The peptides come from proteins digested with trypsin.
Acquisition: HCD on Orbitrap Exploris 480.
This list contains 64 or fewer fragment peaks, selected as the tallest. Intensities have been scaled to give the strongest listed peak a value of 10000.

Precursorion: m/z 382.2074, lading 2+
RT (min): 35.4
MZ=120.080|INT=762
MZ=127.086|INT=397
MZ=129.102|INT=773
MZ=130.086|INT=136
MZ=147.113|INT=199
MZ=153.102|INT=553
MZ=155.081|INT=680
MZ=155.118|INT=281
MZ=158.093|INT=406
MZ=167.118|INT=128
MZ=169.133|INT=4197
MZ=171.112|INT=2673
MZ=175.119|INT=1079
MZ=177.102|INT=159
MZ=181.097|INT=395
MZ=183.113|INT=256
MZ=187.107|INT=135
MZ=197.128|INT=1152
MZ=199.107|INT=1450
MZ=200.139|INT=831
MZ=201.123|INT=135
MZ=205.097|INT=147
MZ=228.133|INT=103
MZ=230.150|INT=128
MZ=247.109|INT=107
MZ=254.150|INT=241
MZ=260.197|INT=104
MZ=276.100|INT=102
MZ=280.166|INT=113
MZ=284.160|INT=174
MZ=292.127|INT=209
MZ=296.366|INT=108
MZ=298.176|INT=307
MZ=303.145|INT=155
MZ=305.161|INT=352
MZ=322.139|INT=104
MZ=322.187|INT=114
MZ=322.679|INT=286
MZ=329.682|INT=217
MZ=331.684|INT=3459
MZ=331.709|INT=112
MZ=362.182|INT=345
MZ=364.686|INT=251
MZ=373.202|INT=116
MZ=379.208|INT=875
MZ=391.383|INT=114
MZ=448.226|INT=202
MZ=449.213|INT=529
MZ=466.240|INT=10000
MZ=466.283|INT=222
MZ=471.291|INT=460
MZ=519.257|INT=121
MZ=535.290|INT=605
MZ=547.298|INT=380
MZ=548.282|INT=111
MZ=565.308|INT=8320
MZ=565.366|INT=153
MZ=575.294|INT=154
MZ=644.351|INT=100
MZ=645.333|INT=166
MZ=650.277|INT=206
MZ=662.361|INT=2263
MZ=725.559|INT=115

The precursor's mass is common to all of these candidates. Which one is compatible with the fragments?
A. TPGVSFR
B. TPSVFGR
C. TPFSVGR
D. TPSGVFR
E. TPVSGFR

Answer: E (TPVSGFR). b and y ion matches: 6 for A, 6 for B, 5 for C, 6 for D and 9 for E.

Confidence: confident, 99%
Marked peaks:
466.240,y4+
565.308,y5+
169.133,internal PV-CO
331.684,y6++
171.112,a2+
662.361,y6+
199.107,b2+
197.128,internal PV
175.119,y1+
379.208,y3+
120.080,Imm-F
449.213,y4-NH3+
158.093,y1-NH3+
181.097,b2-H2O+
547.298,y5-H2O+
305.161,y2-NH3+
362.182,y3-NH3+
298.176,b3+
322.679,y6-H2O++
292.127,internal SGF
448.226,y4-H2O+
284.160,internal PVS
645.333,y6-NH3+
177.102,internal GF-CO
205.097,internal GF
187.107,internal VS
373.202,prec-H2O++
322.187,y2+
280.166,b3-H2O+
548.282,y5-NH3+
644.351,y6-H2O+